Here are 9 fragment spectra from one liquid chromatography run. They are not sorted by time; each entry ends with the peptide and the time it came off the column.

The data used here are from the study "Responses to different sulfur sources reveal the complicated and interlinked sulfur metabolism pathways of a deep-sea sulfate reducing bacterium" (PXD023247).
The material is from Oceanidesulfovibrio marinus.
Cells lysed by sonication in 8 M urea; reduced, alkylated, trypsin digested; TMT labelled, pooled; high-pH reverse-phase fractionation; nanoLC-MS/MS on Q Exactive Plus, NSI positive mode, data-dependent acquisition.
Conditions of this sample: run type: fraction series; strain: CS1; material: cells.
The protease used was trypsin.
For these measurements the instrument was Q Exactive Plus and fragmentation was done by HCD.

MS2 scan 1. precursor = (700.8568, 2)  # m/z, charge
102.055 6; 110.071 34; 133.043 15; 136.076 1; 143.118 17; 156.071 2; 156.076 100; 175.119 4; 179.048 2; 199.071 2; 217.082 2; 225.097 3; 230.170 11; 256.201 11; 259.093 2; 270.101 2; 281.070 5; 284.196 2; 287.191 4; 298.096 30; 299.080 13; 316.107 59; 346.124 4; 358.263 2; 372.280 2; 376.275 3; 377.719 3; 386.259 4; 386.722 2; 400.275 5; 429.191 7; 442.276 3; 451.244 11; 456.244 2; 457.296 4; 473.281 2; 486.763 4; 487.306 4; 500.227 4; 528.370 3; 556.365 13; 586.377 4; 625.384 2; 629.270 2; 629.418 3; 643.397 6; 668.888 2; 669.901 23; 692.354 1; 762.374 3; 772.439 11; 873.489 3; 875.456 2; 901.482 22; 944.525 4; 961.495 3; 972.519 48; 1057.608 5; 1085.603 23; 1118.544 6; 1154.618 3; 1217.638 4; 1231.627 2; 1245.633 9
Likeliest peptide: [TMT6plex]-GLGVSEEAIC[Carbamidomethyl]H (99%)
Fragment matches: 156.076 y1, 316.107 y2, 972.519 b8, 110.071 imm(H), 298.096 y2-H2O, 1085.603 b9, 901.482 b7, 133.043 imm(C(cam)), 556.365 b4, 230.170 whole tag, 772.439 b6, 1245.633 b10, 429.191 y3, 102.055 imm(E), 643.397 b5, 400.275 b2, 1057.608 a9, 1217.638 a10, 500.227 y4, 457.296 b3, 346.124 SEE internal, 287.191 b1, 944.525 a8, 873.489 a7, 528.370 a4, 217.082 SE internal, 259.093 EE internal, 629.270 y5, 372.280 a2, 625.384 b5-H2O, 199.071 SE-H2O internal
Elution time: 26.5 minutes

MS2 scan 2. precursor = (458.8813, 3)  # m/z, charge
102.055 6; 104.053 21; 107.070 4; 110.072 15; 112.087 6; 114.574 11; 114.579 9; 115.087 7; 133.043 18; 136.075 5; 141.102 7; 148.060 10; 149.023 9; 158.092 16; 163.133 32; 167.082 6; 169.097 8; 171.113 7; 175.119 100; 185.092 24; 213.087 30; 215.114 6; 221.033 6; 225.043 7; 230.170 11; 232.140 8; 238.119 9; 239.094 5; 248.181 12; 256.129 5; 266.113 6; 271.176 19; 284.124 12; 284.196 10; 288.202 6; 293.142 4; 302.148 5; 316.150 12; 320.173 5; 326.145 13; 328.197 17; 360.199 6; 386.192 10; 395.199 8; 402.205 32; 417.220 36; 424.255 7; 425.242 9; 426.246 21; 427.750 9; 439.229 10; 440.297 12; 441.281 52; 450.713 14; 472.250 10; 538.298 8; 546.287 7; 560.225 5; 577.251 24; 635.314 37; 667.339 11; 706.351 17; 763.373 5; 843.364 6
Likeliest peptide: TSHLVEMC[Carbamidomethyl]GQGR (99%)
Fragment matches: 175.119 y1, 417.220 y4, 577.251 y5, 104.053 imm(M), 133.043 imm(C(cam)), 158.092 y1-NH3, 110.072 imm(H), 326.145 b3, 667.339 b6, 439.229 b4, 232.140 y2, 538.298 b5, 360.199 y3, 102.055 imm(E), 215.114 y2-NH3, 112.087 imm(R-NH3), 560.225 y5-NH3
Elution time: 9.7 minutes

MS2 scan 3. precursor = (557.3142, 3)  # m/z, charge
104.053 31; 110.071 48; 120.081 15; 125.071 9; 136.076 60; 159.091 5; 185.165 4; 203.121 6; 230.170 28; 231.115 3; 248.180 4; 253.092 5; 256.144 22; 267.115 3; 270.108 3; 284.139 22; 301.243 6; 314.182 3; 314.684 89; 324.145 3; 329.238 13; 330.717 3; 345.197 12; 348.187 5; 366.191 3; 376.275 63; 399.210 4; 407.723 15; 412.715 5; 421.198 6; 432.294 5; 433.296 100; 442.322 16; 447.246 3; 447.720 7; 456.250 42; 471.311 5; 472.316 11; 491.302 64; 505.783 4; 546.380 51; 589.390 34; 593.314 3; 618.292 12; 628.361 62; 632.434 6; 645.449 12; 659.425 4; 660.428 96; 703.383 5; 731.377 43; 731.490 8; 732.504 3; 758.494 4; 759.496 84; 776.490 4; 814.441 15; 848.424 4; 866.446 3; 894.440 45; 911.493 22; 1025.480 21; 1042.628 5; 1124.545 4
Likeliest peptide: [TMT6plex]-N[Deamidated]SEGLYMVLGK[TMT6plex] (99%)
Fragment matches: 433.296 y2, 376.275 y1, 136.076 imm(Y), 546.380 y3, 894.440 b6, 731.377 b5, 104.053 imm(M), 230.170 whole tag, 1025.480 b7, 645.449 y4, 345.197 b1, 618.292 b4, 703.383 a5, 776.490 y5, 1124.545 b8, 866.446 a6
Elution time: 48.3 minutes

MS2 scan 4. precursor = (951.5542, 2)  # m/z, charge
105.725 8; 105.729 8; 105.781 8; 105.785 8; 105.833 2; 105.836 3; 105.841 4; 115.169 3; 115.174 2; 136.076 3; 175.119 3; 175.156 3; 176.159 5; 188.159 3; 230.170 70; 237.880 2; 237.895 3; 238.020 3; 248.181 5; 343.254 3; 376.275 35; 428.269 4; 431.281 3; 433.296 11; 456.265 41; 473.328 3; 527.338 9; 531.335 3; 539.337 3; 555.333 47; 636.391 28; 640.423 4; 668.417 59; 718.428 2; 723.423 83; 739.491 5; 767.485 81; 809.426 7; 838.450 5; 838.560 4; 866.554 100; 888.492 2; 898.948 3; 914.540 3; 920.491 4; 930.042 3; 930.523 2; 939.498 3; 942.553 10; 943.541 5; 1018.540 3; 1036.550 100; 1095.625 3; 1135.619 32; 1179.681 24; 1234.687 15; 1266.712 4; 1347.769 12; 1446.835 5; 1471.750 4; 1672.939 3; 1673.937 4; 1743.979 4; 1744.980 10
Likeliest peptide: [TMT6plex]-PEVLVVPTDSPYK[TMT6plex] (99%)
Fragment matches: 1036.550 y7, 866.554 b6, 723.423 y4, 767.485 b5, 230.170 whole tag, 668.417 b4, 555.333 b3, 456.265 b2, 376.275 y1, 1135.619 y8, 636.391 y3, 1179.681 b9, 1234.687 y9, 1347.769 y10, 942.553 precursor-H2O++, 527.338 a3, 1446.835 y11, 838.450 y5, 739.491 a5, 428.269 a2, 640.423 a4, 838.560 a6, 1266.712 b10, 539.337 y2, 1018.540 y7-H2O, 136.076 imm(Y), 939.498 y6
Elution time: 44.3 minutes

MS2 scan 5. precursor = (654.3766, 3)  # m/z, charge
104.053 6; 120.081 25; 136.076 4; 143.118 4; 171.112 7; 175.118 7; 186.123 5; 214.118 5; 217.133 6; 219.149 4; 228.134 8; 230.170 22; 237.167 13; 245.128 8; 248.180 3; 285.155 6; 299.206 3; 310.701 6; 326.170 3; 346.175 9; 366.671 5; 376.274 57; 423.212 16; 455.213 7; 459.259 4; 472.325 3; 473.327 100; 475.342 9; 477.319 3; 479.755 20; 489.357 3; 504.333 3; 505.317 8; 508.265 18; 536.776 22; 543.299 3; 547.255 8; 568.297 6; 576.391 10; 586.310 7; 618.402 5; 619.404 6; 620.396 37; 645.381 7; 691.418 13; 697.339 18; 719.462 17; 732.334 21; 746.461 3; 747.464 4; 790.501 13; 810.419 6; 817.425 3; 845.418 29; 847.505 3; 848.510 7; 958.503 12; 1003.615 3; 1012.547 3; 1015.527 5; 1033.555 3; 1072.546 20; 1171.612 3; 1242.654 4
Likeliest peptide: [TMT6plex]-DSN[Deamidated]GQLLGGVAVFPK[TMT6plex] (85%)
Fragment matches: 473.327 y2, 376.274 y1, 620.396 y3, 845.418 b6, 120.081 imm(F), 230.170 whole tag, 732.334 b5, 1072.546 b9, 719.462 y4, 790.501 y5, 237.167 y2++, 958.503 b7, 228.134 LGG internal, 547.255 b3, 245.128 FP internal, 171.112 LG internal, 310.701 y3++, 217.133 FP-CO internal, 285.155 GGVA internal, 1015.527 b8, 214.118 GGV internal, 143.118 LG-CO internal, 1242.654 b11, 817.425 a6, 1003.615 y8, 1171.612 b10
Elution time: 48.7 minutes

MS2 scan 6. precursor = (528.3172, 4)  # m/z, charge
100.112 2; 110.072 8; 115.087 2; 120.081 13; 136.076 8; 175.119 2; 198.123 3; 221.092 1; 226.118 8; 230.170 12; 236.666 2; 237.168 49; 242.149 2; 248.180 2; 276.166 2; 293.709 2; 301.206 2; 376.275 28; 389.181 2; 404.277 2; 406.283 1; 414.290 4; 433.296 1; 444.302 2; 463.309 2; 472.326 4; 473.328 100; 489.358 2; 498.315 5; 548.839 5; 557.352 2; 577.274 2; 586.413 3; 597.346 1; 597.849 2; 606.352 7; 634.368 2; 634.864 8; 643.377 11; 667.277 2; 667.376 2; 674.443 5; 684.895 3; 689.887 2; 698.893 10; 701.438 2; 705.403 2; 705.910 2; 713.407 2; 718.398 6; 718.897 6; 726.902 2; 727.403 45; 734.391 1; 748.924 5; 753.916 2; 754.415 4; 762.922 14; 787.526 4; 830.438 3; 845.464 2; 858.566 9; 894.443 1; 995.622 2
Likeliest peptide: [TMT6plex]-AILFLAHTDGQGALPK[TMT6plex] (99%)
Fragment matches: 473.328 y2, 237.168 y2++, 727.403 b12++, 376.275 y1, 762.922 b13++, 120.081 imm(F), 230.170 whole tag, 698.893 b11++, 858.566 b6, 634.864 b10++, 110.072 imm(H), 606.352 b9++, 718.897 b12-H2O++ isotope, 718.398 b12-H2O++, 674.443 b4, 498.315 b7++, 548.839 b8++, 414.290 b2, 787.526 b5, 754.415 b13-NH3++, 586.413 y3, 753.916 b13-H2O++, 689.887 b11-H2O++, 301.206 b1, 597.849 b9-H2O++ isotope, 242.149 GAL internal, 995.622 b7, 293.709 y3++, 597.346 b9-H2O++
Elution time: 46.7 minutes

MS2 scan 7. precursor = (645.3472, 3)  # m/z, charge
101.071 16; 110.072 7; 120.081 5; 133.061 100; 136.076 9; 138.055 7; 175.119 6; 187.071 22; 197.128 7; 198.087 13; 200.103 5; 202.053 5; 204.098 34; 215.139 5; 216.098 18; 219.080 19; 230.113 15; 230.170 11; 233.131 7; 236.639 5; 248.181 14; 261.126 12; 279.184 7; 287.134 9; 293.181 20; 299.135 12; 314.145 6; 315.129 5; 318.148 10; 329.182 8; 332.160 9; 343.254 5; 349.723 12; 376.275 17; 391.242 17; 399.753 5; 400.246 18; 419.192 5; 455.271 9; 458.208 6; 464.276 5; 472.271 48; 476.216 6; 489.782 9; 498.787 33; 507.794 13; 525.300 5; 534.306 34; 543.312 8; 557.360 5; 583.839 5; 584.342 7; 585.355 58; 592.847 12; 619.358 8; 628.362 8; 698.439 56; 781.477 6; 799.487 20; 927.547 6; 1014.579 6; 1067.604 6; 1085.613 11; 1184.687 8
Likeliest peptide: [TMT6plex]-NQILTQSAVAM[Oxidation]LSQAN (99%)
Fragment matches: 133.061 y1, 585.355 b3, 698.439 b4, 472.271 b2, 204.098 y2, 187.071 y2-NH3, 799.487 b5, 219.080 AM[Oxidation] internal, 216.098 QS internal, 101.071 imm(Q), 230.113 TQ internal, 198.087 QS-H2O internal, 261.126 M[Oxidation]L internal, 1085.613 b8, 230.170 whole tag, 318.148 VAM[Oxidation] internal, 332.160 y3, 287.134 QSA internal, 1184.687 b9, 329.182 LSQ internal, 197.128 LT-H2O internal, 233.131 M[Oxidation]L-CO internal, 927.547 b6, 476.216 M[Oxidation]LSQ internal, 314.145 y3-H2O, 1014.579 b7, 781.477 b5-H2O, 1067.604 b8-H2O, 200.103 QA internal, 419.192 y4, 215.139 LT internal, 557.360 a3, 315.129 y3-NH3
Elution time: 40.4 minutes

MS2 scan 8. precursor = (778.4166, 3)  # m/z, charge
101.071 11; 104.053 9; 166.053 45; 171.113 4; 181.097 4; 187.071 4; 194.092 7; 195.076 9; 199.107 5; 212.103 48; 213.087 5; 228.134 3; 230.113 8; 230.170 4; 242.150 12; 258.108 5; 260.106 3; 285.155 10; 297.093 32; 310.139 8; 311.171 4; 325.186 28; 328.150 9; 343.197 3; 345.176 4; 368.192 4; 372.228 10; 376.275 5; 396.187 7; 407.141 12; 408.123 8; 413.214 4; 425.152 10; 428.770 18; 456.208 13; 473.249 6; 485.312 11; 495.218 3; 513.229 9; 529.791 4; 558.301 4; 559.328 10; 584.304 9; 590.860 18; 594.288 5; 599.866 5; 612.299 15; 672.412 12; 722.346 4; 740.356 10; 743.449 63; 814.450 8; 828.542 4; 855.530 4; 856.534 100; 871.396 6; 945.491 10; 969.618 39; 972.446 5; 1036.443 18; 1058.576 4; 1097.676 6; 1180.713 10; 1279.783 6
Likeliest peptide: [TMT6plex]-LTDLALIQTVPTEQGVQMM[Oxidation] (95%)
Fragment matches: 856.534 b6, 743.449 b5, 212.103 QT-H2O internal, 166.053 y1, 969.618 b7, 297.093 y2, 325.186 IQT-H2O internal, 1036.443 y9, 612.299 PTEQGV internal, 456.208 PTEQ internal, 672.412 b4, 407.141 y3-H2O, 242.150 IQ internal, 101.071 imm(Q), 559.328 b3, 425.152 y3, 1180.713 b9-H2O, 285.155 QGV internal, 513.229 PTEQG internal, 328.150 PTE internal, 104.053 imm(M), 230.113 QT internal, 310.139 PTE-H2O internal, 408.123 y3-NH3, 1279.783 b10-H2O, 1097.676 b8, 972.446 y9-CH4SO, 258.108 EQ internal, 199.107 PT internal, 230.170 whole tag, 171.113 PT-CO internal, 181.097 PT-H2O internal, 828.542 a6, 413.214 QGVQ internal, 343.197 IQT internal, 260.106 QM internal, 228.134 VQ internal
Elution time: 56.6 minutes

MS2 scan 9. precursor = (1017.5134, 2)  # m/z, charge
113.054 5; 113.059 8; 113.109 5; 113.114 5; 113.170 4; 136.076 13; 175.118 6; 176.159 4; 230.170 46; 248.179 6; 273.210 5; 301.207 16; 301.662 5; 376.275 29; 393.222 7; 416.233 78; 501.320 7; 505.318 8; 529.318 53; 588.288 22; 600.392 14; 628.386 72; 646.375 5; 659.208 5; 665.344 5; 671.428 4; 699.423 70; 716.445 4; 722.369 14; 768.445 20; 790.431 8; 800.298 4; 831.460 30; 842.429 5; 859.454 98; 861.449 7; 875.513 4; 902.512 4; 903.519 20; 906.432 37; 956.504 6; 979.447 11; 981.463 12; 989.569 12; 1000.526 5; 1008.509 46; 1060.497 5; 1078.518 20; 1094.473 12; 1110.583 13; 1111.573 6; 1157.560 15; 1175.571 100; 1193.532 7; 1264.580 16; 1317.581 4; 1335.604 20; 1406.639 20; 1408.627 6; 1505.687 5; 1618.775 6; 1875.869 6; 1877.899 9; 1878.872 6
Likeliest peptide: [TMT6plex]-ADLVAC[Carbamidomethyl]PPGW[Oxidation]GC[Carbamidomethyl]EK[TMT6plex] (90%)
Fragment matches: 1175.571 y8, 859.454 b6, 416.233 b2, 628.386 b4, 699.423 b5, 529.318 b3, 1008.509 precursor-H2O++, 230.170 whole tag, 906.432 y5-H2O, 831.460 a6, 376.275 y1, 588.288 y8++, 1335.604 y9, 1406.639 y10, 1078.518 y7, 301.207 b1, 1157.560 y8-H2O, 600.392 a4, 722.369 y4, 1110.583 b9, 981.463 y6, 505.318 y2, 501.320 a3, 1618.775 y12, 956.504 b7, 273.210 a1, 665.344 y3, 1317.581 y9-H2O, 671.428 a5
Elution time: 37.7 minutes